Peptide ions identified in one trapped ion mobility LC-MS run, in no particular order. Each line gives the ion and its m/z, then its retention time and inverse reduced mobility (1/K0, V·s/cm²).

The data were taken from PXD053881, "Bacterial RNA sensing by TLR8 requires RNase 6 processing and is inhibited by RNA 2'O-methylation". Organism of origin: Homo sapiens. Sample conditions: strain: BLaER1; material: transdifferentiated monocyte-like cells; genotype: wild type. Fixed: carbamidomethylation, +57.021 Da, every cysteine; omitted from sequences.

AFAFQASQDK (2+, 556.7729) RT 28.3 min; 1/K0 = 0.881
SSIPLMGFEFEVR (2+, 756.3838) RT 85.6 min; 1/K0 = 1.026
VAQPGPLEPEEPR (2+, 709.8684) RT 31.3 min; 1/K0 = 0.984
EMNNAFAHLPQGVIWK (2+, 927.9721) RT 73.0 min; 1/K0 = 1.153
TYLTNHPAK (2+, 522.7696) RT 7.3 min; 1/K0 = 0.854
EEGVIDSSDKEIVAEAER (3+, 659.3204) RT 48.0 min; 1/K0 = 0.848
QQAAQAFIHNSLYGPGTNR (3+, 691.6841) RT 49.3 min; 1/K0 = 0.942
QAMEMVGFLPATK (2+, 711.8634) RT 70.7 min; 1/K0 = 0.978
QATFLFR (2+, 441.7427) RT 48.4 min; 1/K0 = 0.765
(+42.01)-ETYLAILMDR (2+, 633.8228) RT 90.2 min; 1/K0 = 0.926
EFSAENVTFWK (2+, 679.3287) RT 70.7 min; 1/K0 = 0.960
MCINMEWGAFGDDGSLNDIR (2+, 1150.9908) RT 85.0 min; 1/K0 = 1.236
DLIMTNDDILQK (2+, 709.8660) RT 67.1 min; 1/K0 = 0.990
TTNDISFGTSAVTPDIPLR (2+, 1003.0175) RT 75.6 min; 1/K0 = 1.161
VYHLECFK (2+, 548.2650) RT 28.9 min; 1/K0 = 0.895
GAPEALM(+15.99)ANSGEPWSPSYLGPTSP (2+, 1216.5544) RT 80.0 min; 1/K0 = 1.263
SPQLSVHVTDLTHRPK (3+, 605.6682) RT 33.6 min; 1/K0 = 0.880
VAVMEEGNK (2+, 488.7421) RT 10.6 min; 1/K0 = 0.810
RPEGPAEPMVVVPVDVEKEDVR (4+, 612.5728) RT 57.9 min; 1/K0 = 0.924
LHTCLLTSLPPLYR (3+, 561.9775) RT 72.2 min; 1/K0 = 0.844
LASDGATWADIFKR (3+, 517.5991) RT 69.7 min; 1/K0 = 0.816
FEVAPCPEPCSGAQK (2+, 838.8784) RT 35.1 min; 1/K0 = 1.031
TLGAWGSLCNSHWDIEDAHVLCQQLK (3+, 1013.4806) RT 79.9 min; 1/K0 = 1.201
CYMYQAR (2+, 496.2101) RT 15.6 min; 1/K0 = 0.845
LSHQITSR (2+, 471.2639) RT 5.7 min; 1/K0 = 0.818
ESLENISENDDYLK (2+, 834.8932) RT 54.7 min; 1/K0 = 1.060
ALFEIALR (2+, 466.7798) RT 71.8 min; 1/K0 = 0.815
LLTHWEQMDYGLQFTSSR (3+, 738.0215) RT 73.8 min; 1/K0 = 0.884
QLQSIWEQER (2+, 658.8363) RT 45.7 min; 1/K0 = 0.929
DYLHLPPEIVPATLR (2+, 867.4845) RT 81.8 min; 1/K0 = 1.106
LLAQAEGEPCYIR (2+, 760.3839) RT 45.5 min; 1/K0 = 0.999
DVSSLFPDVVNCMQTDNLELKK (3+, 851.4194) RT 85.0 min; 1/K0 = 0.965
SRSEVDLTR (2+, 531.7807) RT 8.8 min; 1/K0 = 0.874
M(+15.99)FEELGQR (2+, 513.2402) RT 23.5 min; 1/K0 = 0.830
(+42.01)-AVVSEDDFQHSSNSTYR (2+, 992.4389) RT 45.7 min; 1/K0 = 1.141
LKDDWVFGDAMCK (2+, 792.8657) RT 62.6 min; 1/K0 = 1.051
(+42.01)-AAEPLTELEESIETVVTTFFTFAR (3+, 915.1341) RT 96.5 min; 1/K0 = 1.133
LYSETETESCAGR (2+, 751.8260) RT 15.1 min; 1/K0 = 0.982
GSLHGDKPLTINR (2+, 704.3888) RT 12.3 min; 1/K0 = 0.990
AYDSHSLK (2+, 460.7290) RT 6.5 min; 1/K0 = 0.846
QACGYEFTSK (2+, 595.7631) RT 19.5 min; 1/K0 = 0.896
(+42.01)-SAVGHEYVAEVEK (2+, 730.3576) RT 32.6 min; 1/K0 = 1.011
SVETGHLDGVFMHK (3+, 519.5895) RT 36.3 min; 1/K0 = 0.806
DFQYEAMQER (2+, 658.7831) RT 39.5 min; 1/K0 = 0.950
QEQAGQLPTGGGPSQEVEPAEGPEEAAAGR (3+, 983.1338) RT 48.5 min; 1/K0 = 0.989
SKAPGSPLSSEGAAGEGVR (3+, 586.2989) RT 20.3 min; 1/K0 = 0.839